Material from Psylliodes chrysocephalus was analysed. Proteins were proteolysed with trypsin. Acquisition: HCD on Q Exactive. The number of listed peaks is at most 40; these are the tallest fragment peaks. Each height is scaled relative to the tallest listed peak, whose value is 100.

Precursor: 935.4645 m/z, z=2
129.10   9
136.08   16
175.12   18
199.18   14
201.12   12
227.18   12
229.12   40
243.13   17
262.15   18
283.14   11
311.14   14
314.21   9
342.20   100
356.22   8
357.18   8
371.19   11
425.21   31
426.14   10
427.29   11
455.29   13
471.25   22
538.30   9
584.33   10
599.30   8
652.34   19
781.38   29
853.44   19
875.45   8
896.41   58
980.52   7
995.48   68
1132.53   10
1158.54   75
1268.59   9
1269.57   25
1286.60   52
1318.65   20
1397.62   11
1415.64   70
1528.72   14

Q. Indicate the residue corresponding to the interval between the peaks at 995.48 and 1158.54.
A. Spacing 163.06 -> tyrosine (Y), residue mass 163.06.

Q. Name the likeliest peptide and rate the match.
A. LDLLEQYVDENIYSR - high, 99%

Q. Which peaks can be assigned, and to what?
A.
342.20	b(3)+
1158.54	y(9)+
1415.64	y(11)+
995.48	y(8)+
896.41	y(7)+
1286.60	y(10)+
229.12	b(2)+
425.21	y(3)+
781.38	y(6)+
1269.57	y(10)-NH3+
471.25	DLLE internal
652.34	y(5)+
175.12	y(1)+
262.15	y(2)+
243.13	LE internal
136.08	immonium Y
1528.72	y(12)+
199.18	LL-CO internal
455.29	b(4)+
201.12	a(2)+
227.18	LL internal
1397.62	y(11)-H2O+
371.19	LEQ internal
427.29	a(4)+
584.33	b(5)+
538.30	y(4)+
314.21	a(3)+
1268.59	y(10)-H2O+
356.22	LLE internal
357.18	ENI internal
875.45	b(7)+

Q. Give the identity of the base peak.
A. The peak at m/z 342.20 is assigned to b(3)+, which represents the first 3 residues (LDL), charge 1+.

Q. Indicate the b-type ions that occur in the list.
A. b2, b3, b4, b5 and b7.

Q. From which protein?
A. 26S proteasome non-ATPase regulatory subunit 2 (PSYICH_LOCUS4281, A0A9P0CR93), residues 197 to 211.

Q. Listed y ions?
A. y1, y2, y3, y4, y5, y6, y7, y8, y9, y10, y11 and y12.